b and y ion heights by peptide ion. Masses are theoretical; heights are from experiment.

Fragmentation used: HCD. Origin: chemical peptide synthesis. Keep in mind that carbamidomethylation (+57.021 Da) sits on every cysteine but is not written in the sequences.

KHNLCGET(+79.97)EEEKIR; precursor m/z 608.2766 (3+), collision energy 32
175.119 45 y1
266.161 43 b2
273.174 8 y4^2
288.203 31 y2
327.163 12 b5^2
337.695 10 y5^2
355.674 10 b6^2
380.204 21 b3
402.217 10 y6^2
416.298 52 y3
420.195 23 b7^2
493.288 19 b4
545.341 67 y4
653.319 15 b5
674.383 100 y5
779.334 20 y12^2
803.426 56 y6
839.383 38 b7
847.864 17 y13^2
1170.504 10 y9

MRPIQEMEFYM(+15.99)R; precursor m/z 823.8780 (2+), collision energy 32
175.119 58 y1
288.149 100 b2
498.286 8 b4
508.239 8 b8^2
581.773 8 b9^2
626.344 4 b5
632.286 8 y4
680.307 17 y10^2
755.387 25 b6
886.427 12 b7
892.369 12 y6
1015.470 58 b8
1021.412 8 y7
1149.470 12 y8
1162.538 42 b9
1325.602 29 b10
1359.607 33 y10
1472.637 4 b11

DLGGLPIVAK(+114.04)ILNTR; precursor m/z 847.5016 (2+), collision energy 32
175.119 1 y1
229.118 6 b2
276.167 2 y2
286.140 5 b3
343.161 44 b4
390.210 7 y3
456.245 11 b5
503.294 8 y4
514.814 3 y8^2
553.298 3 b6
571.356 1 y9^2
616.378 9 y5
619.883 38 y10^2
666.382 2 b7
676.425 2 y11^2
733.446 1 y13^2
765.451 1 b8
858.516 11 y6
929.553 27 y7
1028.621 26 y8
1141.705 7 y9
1238.758 100 y10
1351.842 1 y11
1465.885 2 y13

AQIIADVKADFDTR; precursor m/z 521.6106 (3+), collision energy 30
175.119 9 y1
200.103 100 b2
276.167 97 y2
313.187 18 b3
391.194 2 y3
426.714 15 y7^2
476.248 33 y8^2
533.762 15 y9^2
538.262 12 y4
569.280 56 y10^2
625.822 64 y11^2
653.289 14 y5
682.364 84 y12^2
724.326 41 y6
746.394 3 y13^2
852.421 25 y7
951.489 8 y8
1066.516 6 y9
1137.553 13 y10
1250.638 1 y11

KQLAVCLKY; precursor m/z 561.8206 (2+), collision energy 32
182.081 48 y1
257.161 24 b2
310.176 81 y2
370.245 24 b3
423.260 24 y3
441.282 14 b4
540.350 57 b5
583.291 62 y4
682.359 38 y5
700.381 57 b6
753.396 52 y6
813.465 90 b7
866.480 100 y7
994.539 52 y8

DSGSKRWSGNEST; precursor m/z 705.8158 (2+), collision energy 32
120.066 24 y1
203.066 22 b2
207.098 26 y2
347.120 10 b4
538.249 40 b10^2
602.771 100 b11^2
604.786 19 y11^2
631.316 27 b6
646.287 96 b12^2
648.302 92 y12^2
817.395 15 b7
904.427 28 b8
936.417 21 y8
961.449 14 b9
1075.492 24 b10
1204.534 20 b11

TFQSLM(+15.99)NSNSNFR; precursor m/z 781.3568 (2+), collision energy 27
175.119 15 y1
249.123 40 b2
322.187 17 y2
377.182 28 b3
436.230 13 y3
464.214 17 b4
493.211 7 y8^2
523.262 22 y4
549.753 4 y9^2
577.298 6 b5
593.269 4 y10^2
637.305 28 y5
657.299 51 y11^2
724.337 40 y6
730.833 8 y12^2
838.380 69 y7
925.408 4 b8
985.416 85 y8
1039.451 2 b9
1098.500 39 y9
1185.532 100 y10
1313.590 27 y11
1387.595 3 b12

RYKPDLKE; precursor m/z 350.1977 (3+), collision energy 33
148.060 68 y1
273.163 7 b4^2
276.155 78 y2
301.163 22 y5^2
320.172 90 b2
330.677 32 b5^2
365.211 8 y6^2
387.219 13 b6^2
389.239 20 y3
448.267 85 b3
451.266 5 b7^2
504.266 22 y4
601.319 17 y5
660.346 100 b5
773.430 9 b6

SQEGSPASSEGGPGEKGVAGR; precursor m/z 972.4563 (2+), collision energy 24
216.098 11 b2
232.140 6 y2
303.178 15 y3
345.140 6 b3
459.267 20 y5
489.194 15 b5
587.362 14 y6
657.284 5 b7
728.363 100 y16^2
744.316 4 b8
771.879 11 y17^2
800.390 43 y18^2
831.348 4 b9
864.911 38 y19^2
870.479 10 y9
927.501 7 y10
928.940 4 y20^2
960.391 10 b10
984.522 33 y11
1017.412 3 b11
1074.433 5 b12
1113.565 14 y12
1200.597 16 y13
1287.629 16 y14
1357.550 8 b15
1358.666 5 y15
1455.719 41 y16
1599.772 7 y18
1641.735 8 b18
1712.772 3 b19
1728.815 5 y19

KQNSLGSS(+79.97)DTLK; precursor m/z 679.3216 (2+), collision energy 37
147.113 100 y1
257.161 22 b2
260.197 33 y2
361.245 45 y3
371.204 8 b3
458.236 8 b4
476.271 18 y4
571.320 18 b5
628.341 16 b6
715.373 6 b7
787.323 10 y7

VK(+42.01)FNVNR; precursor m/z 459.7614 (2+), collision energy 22
175.119 2 y1
270.181 50 b2
289.162 4 y2
388.230 3 y3
410.227 25 y6^2
417.250 6 b3
502.273 15 y4
531.293 1 b4
630.361 2 b5
649.342 100 y5
744.404 1 b6
819.447 9 y6

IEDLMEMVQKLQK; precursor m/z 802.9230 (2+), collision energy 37
147.113 11 y1
243.134 30 b2
275.171 7 y2
358.161 100 b3
388.255 13 y3
471.245 10 b4
516.350 23 y4
567.804 4 y9^2
602.285 2 b5
644.409 14 y5
731.328 2 b6
743.477 17 y6
874.518 18 y7
1003.560 24 y8
1134.601 18 y9
1247.685 2 y10
1330.675 2 b11
1362.712 7 y11

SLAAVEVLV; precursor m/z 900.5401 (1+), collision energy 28
201.123 7 b2
231.170 6 y2
272.160 27 b3
343.198 59 b4
442.266 48 b5
459.281 3 y4
571.309 100 b6
670.377 50 b7
783.461 12 b8